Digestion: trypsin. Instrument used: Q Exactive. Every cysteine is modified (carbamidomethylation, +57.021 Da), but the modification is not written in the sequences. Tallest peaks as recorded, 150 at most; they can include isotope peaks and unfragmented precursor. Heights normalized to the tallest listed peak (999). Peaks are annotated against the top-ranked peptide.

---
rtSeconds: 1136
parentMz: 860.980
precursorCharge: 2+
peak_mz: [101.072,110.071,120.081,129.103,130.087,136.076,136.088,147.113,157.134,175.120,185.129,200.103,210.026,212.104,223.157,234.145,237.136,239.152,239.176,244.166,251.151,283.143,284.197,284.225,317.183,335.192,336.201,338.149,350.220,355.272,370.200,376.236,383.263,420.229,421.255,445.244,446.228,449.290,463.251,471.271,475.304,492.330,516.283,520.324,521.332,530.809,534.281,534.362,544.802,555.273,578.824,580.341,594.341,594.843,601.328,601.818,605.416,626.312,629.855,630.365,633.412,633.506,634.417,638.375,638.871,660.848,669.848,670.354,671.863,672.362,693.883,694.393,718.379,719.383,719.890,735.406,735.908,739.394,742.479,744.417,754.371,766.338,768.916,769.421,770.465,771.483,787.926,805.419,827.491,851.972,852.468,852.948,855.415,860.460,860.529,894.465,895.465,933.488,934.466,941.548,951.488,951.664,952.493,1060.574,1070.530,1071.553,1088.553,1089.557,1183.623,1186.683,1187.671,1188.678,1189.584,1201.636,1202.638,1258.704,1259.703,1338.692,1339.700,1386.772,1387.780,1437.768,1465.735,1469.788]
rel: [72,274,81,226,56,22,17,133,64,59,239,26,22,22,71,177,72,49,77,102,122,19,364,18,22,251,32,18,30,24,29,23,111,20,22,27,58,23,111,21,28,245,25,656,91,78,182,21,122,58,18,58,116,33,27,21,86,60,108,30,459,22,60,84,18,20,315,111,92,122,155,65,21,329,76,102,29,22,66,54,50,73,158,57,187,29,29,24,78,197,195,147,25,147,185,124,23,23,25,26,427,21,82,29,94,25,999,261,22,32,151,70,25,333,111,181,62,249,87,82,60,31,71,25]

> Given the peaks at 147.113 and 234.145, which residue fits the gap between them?
The residue mass of serine (S) is 87.032, which matches the gap of 87.032.

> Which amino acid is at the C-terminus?
Lysine, symbol K.

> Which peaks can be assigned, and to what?
immonium Q 101.07; immonium H 110.07; immonium F 120.08; y1-H2O 129.10; y1-NH3 130.09; y1 147.11; a2 157.13; b2 185.13; internal AQ 200.10; internal HI-CO 223.16; y2 234.15; internal VH 237.14; internal HI 251.15; b3 284.20; y3-H2O 317.18; y3 335.19; internal VVH 336.20; internal VHI 350.22; a4 355.27; b4 383.26; y4-H2O 445.24; y4-NH3 446.23; internal LVVH 449.29; y4 463.25; b10++ 471.27; a5 492.33; y5-H2O 516.28; b5 520.32; b5 iso1 521.33; y5 534.28; b11++ 544.80; b12++ 594.34; b12++ iso1 594.84; y12++ 601.33; a6 605.42; b13++ 629.86; b6 633.41; b6 iso1 634.42; y13-H2O++ 660.85; y13++ 669.85; y13++ iso1 670.35; b14++ 693.88; y14++ 719.38; y14++ iso1 719.89; b15-H2O++ 735.41; b15-H2O++ iso1 735.91; b15++ 744.42; y15++ 768.92; y15++ iso1 769.42; b7 770.47; b16++ 787.93; b8 827.49; prec-H2O++ 851.97; prec-H2O++ iso1 852.47; y9 894.47; y9 iso1 895.47; y10-H2O 933.49; y10-NH3 934.47; y10 951.49; y10 iso1 952.49; y11-H2O 1070.53; y11 1088.55; y11 iso1 1089.56; y12-H2O 1183.62; b12 1187.67; b12 iso1 1188.68; y12 1201.64; y12 iso1 1202.64; b13 1258.70; b13 iso1 1259.70; y13 1338.69; y13 iso1 1339.70; b14 1386.77; b14 iso1 1387.78; y14 1437.77; b15-H2O 1469.79

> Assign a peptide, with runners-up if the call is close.
ALVVHIHGGGFVAQTSK
ID confidence: near certain, 99%
Other contenders: none

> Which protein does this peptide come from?
Hormone-sensitive lipase (Lipe, P54310), residues 343 to 359.